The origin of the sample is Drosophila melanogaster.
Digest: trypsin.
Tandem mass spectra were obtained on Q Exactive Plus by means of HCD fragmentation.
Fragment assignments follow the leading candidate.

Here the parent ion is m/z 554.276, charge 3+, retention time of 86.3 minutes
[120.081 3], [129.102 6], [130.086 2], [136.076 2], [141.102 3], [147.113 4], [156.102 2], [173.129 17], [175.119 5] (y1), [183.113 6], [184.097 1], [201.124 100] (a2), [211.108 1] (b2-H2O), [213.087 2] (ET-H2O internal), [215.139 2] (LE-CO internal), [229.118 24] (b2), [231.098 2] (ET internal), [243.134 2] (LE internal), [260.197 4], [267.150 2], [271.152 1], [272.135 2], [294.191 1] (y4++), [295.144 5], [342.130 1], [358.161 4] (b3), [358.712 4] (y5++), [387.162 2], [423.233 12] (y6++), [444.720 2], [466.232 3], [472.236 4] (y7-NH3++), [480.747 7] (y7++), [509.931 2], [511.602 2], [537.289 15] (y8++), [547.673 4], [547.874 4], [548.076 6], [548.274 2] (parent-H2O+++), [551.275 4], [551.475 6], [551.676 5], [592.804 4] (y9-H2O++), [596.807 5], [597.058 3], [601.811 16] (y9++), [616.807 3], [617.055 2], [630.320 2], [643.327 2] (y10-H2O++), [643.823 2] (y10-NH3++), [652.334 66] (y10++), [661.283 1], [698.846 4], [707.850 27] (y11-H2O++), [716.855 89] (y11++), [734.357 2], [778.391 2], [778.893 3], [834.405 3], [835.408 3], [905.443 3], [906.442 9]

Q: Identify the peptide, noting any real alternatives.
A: DLETELDEERKQR
Estimated confidence: 99%
Other contenders: -

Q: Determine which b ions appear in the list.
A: b2 and b3.